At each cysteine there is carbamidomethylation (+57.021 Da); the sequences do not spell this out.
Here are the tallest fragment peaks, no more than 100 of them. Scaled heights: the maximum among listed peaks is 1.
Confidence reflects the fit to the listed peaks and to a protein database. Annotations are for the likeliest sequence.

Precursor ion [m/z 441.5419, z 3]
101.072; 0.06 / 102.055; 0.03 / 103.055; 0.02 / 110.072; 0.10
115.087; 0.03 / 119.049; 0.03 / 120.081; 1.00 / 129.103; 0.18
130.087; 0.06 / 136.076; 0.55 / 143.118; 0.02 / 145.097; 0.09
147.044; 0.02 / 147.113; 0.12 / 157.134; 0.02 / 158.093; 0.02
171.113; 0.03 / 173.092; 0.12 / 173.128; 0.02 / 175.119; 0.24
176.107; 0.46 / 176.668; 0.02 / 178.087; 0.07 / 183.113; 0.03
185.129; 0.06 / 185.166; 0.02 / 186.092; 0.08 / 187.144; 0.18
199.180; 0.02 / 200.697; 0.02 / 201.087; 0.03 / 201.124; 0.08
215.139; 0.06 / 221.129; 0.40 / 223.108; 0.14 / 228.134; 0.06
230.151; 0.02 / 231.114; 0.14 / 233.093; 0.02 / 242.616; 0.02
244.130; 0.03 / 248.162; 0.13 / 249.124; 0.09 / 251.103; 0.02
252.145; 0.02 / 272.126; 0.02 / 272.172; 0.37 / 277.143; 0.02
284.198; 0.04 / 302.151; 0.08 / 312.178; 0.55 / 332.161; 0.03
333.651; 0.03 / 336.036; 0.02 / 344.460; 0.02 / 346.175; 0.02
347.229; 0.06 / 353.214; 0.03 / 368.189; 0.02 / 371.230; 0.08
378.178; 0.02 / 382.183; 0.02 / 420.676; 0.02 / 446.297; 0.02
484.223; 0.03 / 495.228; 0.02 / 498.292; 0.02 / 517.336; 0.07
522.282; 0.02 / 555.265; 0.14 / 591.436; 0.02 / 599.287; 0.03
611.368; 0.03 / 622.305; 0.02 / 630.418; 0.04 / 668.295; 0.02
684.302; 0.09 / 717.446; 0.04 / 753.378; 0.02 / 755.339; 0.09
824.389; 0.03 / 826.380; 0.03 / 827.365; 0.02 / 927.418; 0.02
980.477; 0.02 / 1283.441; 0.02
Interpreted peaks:
imm(F)	120.08
y2	312.18
a2	221.13
y1	175.12
b2-18	231.11
y5	555.27
int. TA	173.09
imm(H)	110.07
b2	249.12
y7	755.34
y6	684.30
int. TA-28	145.10
y6-18^2	333.65
imm(E)	102.06
int. AE	201.09
y4	484.22
y8	826.38
int. TAA	244.13
y9	927.42
int. AAE	272.13
y1-17	158.09
y7^2	378.18
y4^2	242.62
Putative peptide: FTFTAAEAGDHR
Match probability: 0.99
Modifications: none | Formula: C58H83N17O19 | Mass error: -0.9 ppm | Cleavages seen: 9 of 11 | Order not fixed by the main ion series: F1-T2, G9-D10

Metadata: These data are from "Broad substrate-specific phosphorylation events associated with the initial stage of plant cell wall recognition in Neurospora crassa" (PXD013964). Sample origin: Neurospora crassa. Experimental condition: strain: FGSC 2489; genotype: wild type; medium: Vogel's salts, pre-grown on 2% sucrose; treatment: D-galacturonic acid + L-rhamnose; dose: 1 mM each; time: 2 minute. Digestion: trypsin. Analysis was carried out on Q Exactive.